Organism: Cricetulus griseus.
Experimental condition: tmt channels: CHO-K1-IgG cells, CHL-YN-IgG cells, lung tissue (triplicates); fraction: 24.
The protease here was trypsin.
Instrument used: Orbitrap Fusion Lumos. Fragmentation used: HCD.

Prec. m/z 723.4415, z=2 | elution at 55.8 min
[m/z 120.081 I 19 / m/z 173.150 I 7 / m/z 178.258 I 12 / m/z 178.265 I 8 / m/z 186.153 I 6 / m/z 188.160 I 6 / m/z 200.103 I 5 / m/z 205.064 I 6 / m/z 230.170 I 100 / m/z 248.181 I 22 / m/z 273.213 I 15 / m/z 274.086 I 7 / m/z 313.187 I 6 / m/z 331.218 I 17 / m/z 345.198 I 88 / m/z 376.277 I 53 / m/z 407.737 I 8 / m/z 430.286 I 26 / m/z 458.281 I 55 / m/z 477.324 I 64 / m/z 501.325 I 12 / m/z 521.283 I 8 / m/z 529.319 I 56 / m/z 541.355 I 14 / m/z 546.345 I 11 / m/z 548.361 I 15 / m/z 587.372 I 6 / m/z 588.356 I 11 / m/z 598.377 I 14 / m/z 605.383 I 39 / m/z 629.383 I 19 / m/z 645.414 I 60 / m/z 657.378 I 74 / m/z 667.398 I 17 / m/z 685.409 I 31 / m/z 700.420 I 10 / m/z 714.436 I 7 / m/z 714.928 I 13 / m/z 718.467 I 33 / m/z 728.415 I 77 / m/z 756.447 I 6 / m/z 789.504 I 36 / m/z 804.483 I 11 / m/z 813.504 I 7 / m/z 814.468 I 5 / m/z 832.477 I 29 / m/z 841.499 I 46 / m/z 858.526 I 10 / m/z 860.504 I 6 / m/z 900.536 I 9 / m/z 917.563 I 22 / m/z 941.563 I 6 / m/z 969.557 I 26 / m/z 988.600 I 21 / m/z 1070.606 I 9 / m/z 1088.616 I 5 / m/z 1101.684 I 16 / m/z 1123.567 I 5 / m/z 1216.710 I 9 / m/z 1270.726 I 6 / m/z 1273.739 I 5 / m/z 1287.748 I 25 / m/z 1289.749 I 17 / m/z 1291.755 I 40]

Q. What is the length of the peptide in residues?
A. Its length is 9 residues.

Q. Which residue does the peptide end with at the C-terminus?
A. Lysine, i.e. K.

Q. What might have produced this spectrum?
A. [TMT6plex]-DLAQALQTK[TMT6plex] - secure, 99%

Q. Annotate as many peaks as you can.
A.
200.103 internal AQ
230.170 intact tag
313.187 internal LAQ
345.198 b1
376.277 y1
430.286 a2
458.281 b2
477.324 y2
501.325 a3
529.319 b3
587.372 y3-H2O
588.356 y3-NH3
605.383 y3
629.383 a4
657.378 b4
700.420 a5
714.436 precursor-H2O++
714.928 precursor-NH3++
718.467 y4
728.415 b5
789.504 y5
813.504 a6
841.499 b6
900.536 y6-NH3
917.563 y6
941.563 a7
969.557 b7
988.600 y7
1070.606 b8
1101.684 y8
Apparently also in the isolation window: [TMT6plex]-TPIGSFM[Oxidation]GSLASQPATK[TMT6plex]/3 at m/z 723.07, with b3 541.355, y3 548.361, b4 598.377, y4 645.414, b5 685.409, b6 832.477, y6 860.504, b9 1123.567